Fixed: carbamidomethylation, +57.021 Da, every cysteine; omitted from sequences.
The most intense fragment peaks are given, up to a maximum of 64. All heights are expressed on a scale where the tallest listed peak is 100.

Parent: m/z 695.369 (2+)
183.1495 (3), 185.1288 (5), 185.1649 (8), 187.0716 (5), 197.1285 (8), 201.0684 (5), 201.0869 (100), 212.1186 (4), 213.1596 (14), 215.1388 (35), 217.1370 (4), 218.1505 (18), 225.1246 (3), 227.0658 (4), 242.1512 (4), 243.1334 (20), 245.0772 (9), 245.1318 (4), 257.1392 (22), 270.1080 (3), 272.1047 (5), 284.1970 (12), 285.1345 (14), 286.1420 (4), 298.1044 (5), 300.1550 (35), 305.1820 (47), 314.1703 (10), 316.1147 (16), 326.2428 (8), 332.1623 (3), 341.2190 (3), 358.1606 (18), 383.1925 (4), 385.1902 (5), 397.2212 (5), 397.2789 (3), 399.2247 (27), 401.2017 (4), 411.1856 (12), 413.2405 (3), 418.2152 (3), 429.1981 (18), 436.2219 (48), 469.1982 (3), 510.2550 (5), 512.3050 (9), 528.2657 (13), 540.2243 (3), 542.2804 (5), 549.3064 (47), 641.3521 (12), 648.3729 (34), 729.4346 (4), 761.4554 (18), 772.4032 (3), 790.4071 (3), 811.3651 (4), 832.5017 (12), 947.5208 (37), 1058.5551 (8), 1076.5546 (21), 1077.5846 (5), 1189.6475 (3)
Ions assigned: 218.1505: y2+ +AK; 305.1820: y3+ +S; 436.2219: y4+ +M; 549.3064: y5+ +L; 648.3729: y6+ +V; 761.4554: y7+ +L; 832.5017: y8+ +A; 947.5208: y9+ +D; 1076.5546: y10+ +E; 1189.6475: y11+ +L; 201.0869: b2+ +AE; 314.1703: b3+ +L; 418.2152: y4-H2O+; 1058.5551: y10-H2O+; 540.2243: b5-H2O+; 185.1288: int AL; 185.1649: int LV-CO; 187.0716: int DA; 213.1596: int LV; 215.1388: int EL-CO; 217.1370: int LM-CO; 225.1246: int EL-H2O; 227.0658: int ED-H2O; 243.1334: int EL; 245.0772: int ED; 245.1318: int LM; 284.1970: int ALV; 298.1044: int EDA-H2O; 300.1550: int DAL; 316.1147: int EDA; 326.2428: int LVL; 332.1623: int LMS; 358.1606: int LED; 397.2789: int ALVL; 399.2247: int DALV; 429.1981: int LEDA
Candidate: AELEDALVLMSAK
Assignment confidence: 99%
Mods: none | Theoretical neutral mass: 1388.7221 Da | Share of listed intensity explained: 79% | Backbone bonds with an ion: 10 of 12 | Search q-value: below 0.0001 | Precursor neutral mass: 1388.723 Da | Stretches of unproven order: A1-E2, A12-K13

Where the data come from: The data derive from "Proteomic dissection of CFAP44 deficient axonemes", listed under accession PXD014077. Species of origin: Leishmania mexicana MHOM/GT/2001/U1103. The study asks how loss of the axonemal protein CFAP44 changes the protein composition of the Leishmania mexicana flagellar axoneme. Flagellar skeletons were purified from CFAP44 knockout promastigotes and the parental Cas9 T7 line and compared by label-free quantitative proteomics. Experimental condition: strain: MHOM/GT/2001/U1103 Cas9 T7; material: flagellar skeletons (axonemes) of promastigotes; genotype: parental (Cas9 T7); extract: detergent- and salt-insoluble flagellar skeleton fraction. Cleaved with trypsin. Fragmentation by HCD; spectra measured on Q Exactive.